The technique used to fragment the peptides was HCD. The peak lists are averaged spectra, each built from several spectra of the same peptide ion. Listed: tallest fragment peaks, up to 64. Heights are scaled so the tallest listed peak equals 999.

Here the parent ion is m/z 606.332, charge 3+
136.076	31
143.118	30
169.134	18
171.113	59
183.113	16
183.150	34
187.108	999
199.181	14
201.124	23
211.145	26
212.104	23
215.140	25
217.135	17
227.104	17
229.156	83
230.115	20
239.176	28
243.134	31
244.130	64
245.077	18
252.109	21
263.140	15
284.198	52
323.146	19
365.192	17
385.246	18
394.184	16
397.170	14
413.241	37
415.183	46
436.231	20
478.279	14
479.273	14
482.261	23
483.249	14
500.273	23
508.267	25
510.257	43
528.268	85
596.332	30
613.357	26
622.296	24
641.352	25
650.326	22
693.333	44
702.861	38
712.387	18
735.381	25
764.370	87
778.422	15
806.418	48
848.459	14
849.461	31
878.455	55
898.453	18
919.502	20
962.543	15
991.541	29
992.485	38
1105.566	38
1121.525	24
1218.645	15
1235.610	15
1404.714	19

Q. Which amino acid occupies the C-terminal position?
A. A, alanine.

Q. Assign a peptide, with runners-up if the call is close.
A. LGLEDIAADLAAHNLLPA 99%

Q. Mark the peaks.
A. [(143.118, "a2"), (171.113, "b2"), (183.150, "int. LP-CO"), (187.108, "y2"), (211.145, "int. LP"), (215.140, "int. LE-CO"), (243.134, "int. LE"), (245.077, "int. ED"), (252.109, "int. HN"), (284.198, "b3"), (323.146, "int. AHN"), (365.192, "int. HNL"), (385.246, "a4"), (394.184, "int. AAHN"), (413.241, "b4"), (415.183, "int. GLED"), (436.231, "int. AHNL"), (478.279, "int. HNLL"), (500.273, "a5"), (510.257, "b5-H2O"), (528.268, "b5"), (613.357, "a6"), (641.352, "b6"), (702.861, "b14^2"), (712.387, "b7"), (898.453, "b9"), (1404.714, "b14")]

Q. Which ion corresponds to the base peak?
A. The signal at m/z 187.108 is annotated y2: the last 2 residues (PA), charge 1+.

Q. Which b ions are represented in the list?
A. b2, b3, b4, b5, b6, b7, b9 and b14.

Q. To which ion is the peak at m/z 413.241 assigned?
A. m/z 413.241 = b4; the first 4 residues (LGLE), charge 1+.